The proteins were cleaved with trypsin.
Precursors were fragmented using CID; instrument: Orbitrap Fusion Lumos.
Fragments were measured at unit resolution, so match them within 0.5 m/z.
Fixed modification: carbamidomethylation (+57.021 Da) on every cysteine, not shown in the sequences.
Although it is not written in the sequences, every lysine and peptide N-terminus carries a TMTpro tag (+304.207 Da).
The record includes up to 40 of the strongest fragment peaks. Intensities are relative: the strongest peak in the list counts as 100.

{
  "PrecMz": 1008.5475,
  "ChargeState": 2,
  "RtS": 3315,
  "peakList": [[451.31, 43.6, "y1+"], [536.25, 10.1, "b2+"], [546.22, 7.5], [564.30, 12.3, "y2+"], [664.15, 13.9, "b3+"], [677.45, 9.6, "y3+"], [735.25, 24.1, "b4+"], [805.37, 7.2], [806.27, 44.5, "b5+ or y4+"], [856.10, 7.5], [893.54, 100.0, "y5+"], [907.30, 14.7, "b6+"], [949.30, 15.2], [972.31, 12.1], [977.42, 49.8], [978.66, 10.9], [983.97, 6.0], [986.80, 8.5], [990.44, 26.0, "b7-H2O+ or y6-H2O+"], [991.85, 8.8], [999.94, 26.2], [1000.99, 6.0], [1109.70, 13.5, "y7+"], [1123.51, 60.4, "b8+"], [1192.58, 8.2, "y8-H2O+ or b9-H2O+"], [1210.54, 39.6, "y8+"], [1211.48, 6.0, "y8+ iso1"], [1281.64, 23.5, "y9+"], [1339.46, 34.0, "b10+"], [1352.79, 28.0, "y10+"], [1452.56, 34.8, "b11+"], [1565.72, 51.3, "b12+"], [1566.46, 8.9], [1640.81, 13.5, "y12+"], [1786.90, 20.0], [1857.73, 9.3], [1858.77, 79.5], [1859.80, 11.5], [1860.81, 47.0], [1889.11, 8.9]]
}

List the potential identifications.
{"ACQAATTDSELLK": "very high"}